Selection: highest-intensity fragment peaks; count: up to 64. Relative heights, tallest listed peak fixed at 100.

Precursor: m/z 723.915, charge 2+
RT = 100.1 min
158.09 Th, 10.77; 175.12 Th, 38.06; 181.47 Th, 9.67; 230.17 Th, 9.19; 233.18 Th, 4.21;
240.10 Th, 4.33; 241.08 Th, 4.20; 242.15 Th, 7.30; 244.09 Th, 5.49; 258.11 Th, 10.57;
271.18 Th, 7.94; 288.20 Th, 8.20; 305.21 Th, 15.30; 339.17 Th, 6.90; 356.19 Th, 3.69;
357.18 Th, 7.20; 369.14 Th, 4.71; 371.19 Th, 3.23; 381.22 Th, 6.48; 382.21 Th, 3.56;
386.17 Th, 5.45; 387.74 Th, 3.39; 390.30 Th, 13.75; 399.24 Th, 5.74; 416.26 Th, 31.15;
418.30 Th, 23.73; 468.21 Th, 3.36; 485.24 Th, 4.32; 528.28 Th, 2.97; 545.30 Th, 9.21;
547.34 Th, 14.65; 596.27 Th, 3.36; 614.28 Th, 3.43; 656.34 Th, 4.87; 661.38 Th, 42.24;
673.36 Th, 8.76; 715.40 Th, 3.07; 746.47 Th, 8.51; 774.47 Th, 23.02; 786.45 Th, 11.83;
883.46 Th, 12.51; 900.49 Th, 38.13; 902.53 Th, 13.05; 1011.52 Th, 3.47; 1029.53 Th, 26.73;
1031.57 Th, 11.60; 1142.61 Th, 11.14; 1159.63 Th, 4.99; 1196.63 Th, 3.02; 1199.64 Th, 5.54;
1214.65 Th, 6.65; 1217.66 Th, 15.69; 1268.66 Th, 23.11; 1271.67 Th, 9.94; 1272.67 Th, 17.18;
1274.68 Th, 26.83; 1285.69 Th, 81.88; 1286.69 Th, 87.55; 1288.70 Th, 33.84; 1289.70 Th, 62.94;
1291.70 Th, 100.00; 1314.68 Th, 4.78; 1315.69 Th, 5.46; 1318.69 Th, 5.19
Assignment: [TMTpro]-IENLQEQLR - high
PTMs: a TMTpro tag on the N-terminus
Chemical formula: C56[13C]7H108N16[15N]2O20
Matched intensity: 42%
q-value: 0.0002
Observed mass: 1445.815 Da
Residues whose order the peaks leave open: none
Labelled peaks: y1-NH3 158.09, y1 175.12, y2-NH3 271.18, y2 288.20, whole tag 305.21, ENL-H2O internal 339.17, NLQ internal 356.19, ENL internal 357.18, LQE internal 371.19, QEQ internal 386.17, a1 390.30, y3-NH3 399.24, y3 416.26, b1 418.30, ENLQ internal 485.24, y4-NH3 528.28, y4 545.30, b2 547.34, y5-NH3 656.34, b3 661.38, y5 673.36, p-NH3^2 715.40, a4 746.47, b4 774.47, y6 786.45, y7-NH3 883.46, y7 900.49, b5 902.53, y8-H2O 1011.52, y8 1029.53, b6 1031.57, b7 1159.63

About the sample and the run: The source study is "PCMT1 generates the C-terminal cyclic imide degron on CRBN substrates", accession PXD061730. The study's record names Homo sapiens and Mus musculus. Sample details: run type: fraction series; material: hippocampus; tmt channels: wild type and Crbn knockout mice (4 each); fraction: 4. Proteolytic enzyme: trypsin. Spectra from Orbitrap Eclipse, fragmentation method HCD.